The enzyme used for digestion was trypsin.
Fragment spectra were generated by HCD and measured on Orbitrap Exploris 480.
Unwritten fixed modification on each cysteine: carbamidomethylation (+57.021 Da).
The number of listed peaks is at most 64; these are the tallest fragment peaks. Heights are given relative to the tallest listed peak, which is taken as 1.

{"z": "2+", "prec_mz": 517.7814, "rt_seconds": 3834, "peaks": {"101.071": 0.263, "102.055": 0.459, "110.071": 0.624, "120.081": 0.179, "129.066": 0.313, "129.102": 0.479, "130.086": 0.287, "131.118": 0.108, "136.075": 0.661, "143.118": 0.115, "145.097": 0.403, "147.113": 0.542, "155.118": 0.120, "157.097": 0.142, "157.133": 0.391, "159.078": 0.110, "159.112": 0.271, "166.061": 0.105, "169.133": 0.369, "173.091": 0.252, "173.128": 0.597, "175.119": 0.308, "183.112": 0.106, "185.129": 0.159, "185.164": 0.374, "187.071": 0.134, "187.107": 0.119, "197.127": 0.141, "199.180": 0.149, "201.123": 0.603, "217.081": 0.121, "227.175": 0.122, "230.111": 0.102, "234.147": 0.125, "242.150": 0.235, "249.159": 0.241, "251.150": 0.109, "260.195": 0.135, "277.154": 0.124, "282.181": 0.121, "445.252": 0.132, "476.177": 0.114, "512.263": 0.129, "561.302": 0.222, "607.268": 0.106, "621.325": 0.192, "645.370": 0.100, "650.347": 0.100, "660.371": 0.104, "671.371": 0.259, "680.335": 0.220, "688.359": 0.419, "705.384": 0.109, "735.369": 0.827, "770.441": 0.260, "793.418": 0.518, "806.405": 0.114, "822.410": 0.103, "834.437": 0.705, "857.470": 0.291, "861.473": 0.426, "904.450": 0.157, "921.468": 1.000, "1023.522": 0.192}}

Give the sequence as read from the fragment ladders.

The uncharged mass of the precursor at m/z 517.7814 (2+) is 1033.548 Da.

The y series goes from the C-terminus, and its starting value is water plus a proton (19.018):
y1 147.113: +128.095 = K
y2 260.195: +113.082 = L/I
y? 621.325: +361.130 = a gap (residues unknown)
y? 735.369: +114.044 = N
y? 834.437: +99.068 = V
y? 921.468: +87.031 = S
From the final y ion to the full peptide (MH+): 113.09 = L/I

What the steps support is LSVN[361.130 Da]LK; they leave the rest open. I and L are not distinguished.

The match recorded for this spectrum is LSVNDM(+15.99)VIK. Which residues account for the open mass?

DM(+15.99)V weighs 361.131, for the gap of 361.130.
Calculated mass 1033.548 Da; observed 1033.548 Da.

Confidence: high
Matched peaks:
- y1-18, 129.102
- y1-17, 130.086
- y1, 147.113
- a2, 173.128
- b2-18, 183.112
- b2, 201.123
- y2, 260.195
- b3-18, 282.181
- internal VNDM(+15.99), 476.177
- y5, 621.325
- y6-64, 671.371
- y6, 735.369
- y7-64, 770.441
- y7, 834.437
- y8-64, 857.470
- y8-17, 904.450
- y8, 921.468